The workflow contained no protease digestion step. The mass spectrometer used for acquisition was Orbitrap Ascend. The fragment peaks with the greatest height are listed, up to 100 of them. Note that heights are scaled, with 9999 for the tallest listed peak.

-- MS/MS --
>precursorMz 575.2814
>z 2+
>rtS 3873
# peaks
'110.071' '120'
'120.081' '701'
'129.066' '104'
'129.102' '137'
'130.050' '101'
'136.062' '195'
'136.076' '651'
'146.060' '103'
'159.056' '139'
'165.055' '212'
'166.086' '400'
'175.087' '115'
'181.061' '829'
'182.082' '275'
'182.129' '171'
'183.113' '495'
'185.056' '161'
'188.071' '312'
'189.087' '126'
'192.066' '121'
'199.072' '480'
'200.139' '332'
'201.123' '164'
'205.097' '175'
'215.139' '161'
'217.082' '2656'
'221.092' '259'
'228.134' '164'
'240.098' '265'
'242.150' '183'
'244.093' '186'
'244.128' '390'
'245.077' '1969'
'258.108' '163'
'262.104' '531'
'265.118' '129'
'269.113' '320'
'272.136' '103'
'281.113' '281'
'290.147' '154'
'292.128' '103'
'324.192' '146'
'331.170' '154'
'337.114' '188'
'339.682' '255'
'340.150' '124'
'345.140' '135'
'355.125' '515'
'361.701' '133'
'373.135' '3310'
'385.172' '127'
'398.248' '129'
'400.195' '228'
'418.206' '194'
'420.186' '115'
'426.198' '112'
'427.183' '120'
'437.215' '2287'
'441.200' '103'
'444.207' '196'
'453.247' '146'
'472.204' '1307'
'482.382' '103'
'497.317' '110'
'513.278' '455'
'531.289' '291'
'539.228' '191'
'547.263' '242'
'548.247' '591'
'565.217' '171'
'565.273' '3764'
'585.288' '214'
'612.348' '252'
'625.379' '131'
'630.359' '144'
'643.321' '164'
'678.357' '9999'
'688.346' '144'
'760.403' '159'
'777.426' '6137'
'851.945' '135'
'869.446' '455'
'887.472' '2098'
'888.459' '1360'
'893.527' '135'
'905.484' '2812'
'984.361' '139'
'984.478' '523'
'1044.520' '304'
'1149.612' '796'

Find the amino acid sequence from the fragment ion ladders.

In neutral form, the 2+ precursor at m/z 575.2814 has a mass of 1148.548 Da.

Take water plus a proton (19.018) as the start and read the y series from the C-terminus:
y1 166.086: +147.068 = F
y2 281.113: +115.027 = D
y3 437.215: +156.102 = R
y4 565.273: +128.058 = Q
y5 678.357: +113.084 = L/I
y6 777.426: +99.069 = V
y7 905.484: +128.058 = Q
Step from the last y ion to MH+: 244.07 = possibly D + E, or M(+15.99) + P (order not shown)

b ions read from the N-terminal end; the starting point is a proton (1.007):
b2 245.077: +244.070 = possibly D + E, or M(+15.99) + P (order not shown)
b3 373.135: +128.058 = Q
b4 472.204: +99.069 = V
b5 585.288: +113.084 = L/I
b7 869.446: +284.158 = possibly Q + R (order not shown)
b8 984.478: +115.032 = D
MH+ - H2O - last b ion: 147.07 = F

Combined: <244.070>QVLQRDF. These steps give only the mass of each gap. L = Leu or Ile.

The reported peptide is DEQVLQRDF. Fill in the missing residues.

Gap 244.070 -> DE (244.070)
Whole peptide: calculated 1148.546 Da, measured 1148.548.

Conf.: confident
Ions assigned: y1 at 166.09, y2 at 281.11, y3 at 437.22, y4 at 565.27, y5 at 678.36, y5 2+ at 339.68, y6 at 777.43, y7 at 905.48, y7 2+ at 453.25, b2 at 245.08, b3 at 373.14, b4 at 472.20, b5 at 585.29, b7 at 869.45, b8 at 984.48, y3-NH3 at 420.19, y4-H2O at 547.26, y4-NH3 at 548.25, y5-NH3 2+ at 331.17, y6-NH3 at 760.40, y7-H2O at 887.47, y7-NH3 at 888.46, b3-H2O at 355.13, a2 at 217.08, a3 at 345.14, a4 at 444.21, int QV-CO at 200.14, int QV at 228.13, int EQ-H2O at 240.10, int LQ at 242.15, int EQ at 258.11, int RD at 272.14, int LQR at 398.25, int QRD at 400.20, int VLQR at 497.32, int LQRD at 513.28, Imm-F at 120.08